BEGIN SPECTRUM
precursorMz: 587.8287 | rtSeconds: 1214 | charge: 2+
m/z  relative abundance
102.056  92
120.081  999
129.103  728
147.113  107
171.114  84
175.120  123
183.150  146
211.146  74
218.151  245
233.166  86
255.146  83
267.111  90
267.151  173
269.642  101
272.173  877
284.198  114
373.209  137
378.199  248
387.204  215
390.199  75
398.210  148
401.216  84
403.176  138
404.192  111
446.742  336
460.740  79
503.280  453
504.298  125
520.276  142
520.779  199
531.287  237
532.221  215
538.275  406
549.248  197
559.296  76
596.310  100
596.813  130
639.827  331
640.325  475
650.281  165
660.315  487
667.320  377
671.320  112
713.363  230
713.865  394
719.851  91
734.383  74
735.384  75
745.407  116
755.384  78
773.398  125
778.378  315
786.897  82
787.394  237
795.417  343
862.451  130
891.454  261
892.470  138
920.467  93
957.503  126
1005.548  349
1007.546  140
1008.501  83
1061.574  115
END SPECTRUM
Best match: IGIIKDW(+15.99)DAK (40%); anything else (60%)
Observed mass: 1173.643 Da
What each peak is:
  129.103 y1-H2O
  147.113 y1
  171.114 b2
  218.151 y2
  284.198 b3
  531.287 y9++
  650.281 y5
  778.378 y6
  891.454 y7
  957.503 b8
  1061.574 y9

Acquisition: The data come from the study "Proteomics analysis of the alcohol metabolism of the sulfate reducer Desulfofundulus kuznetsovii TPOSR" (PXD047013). Sampled organism(s): Desulfofundulus sp. TPOSR. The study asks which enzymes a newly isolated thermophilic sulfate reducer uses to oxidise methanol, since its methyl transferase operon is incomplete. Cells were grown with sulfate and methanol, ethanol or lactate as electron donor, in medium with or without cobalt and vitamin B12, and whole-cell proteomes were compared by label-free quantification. Sample conditions: strain: TPOSR (DSM 110707); genome: GCF_011393055.1; material: cells; treatment: lactate (20 mM) as electron donor; time: mid-exponential phase. Proteins were subjected to digestion with trypsin. Acquisition details: instrument Orbitrap Exploris 480, fragmentation HCD.